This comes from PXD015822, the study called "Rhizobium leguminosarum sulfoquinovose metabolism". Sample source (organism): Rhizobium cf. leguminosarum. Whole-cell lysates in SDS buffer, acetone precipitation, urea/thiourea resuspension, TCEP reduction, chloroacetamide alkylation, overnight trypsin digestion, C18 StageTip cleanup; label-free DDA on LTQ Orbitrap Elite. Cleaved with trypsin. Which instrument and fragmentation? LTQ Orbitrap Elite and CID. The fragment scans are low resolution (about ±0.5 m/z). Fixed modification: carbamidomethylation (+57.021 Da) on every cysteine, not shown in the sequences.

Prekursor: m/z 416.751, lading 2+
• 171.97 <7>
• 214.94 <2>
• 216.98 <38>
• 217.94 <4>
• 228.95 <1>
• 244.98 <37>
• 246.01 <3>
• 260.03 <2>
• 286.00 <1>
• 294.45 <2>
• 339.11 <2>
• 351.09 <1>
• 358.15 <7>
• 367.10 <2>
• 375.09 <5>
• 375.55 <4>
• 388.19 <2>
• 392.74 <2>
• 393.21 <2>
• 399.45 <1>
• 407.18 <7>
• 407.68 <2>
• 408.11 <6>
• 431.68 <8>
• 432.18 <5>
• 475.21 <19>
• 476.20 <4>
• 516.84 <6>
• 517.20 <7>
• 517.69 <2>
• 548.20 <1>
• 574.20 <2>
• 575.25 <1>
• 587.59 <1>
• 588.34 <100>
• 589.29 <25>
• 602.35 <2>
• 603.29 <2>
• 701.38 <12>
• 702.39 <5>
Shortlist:
1) MLISQIK (confident, 99%)
Modified residues: none; Theoretical neutral mass: 831.4888 Da; Matched intensity: 72%; Bond coverage: 3 of 6; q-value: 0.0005
What each peak is: {"a(2)": 216.98, "b(2)": 244.98, "b(3)": 358.15, "y(4)": 475.21, "y(4) isotope": 476.20, "y(5)": 588.34, "y(5) isotope": 589.29, "y(6)": 701.38, "y(6) isotope": 702.39}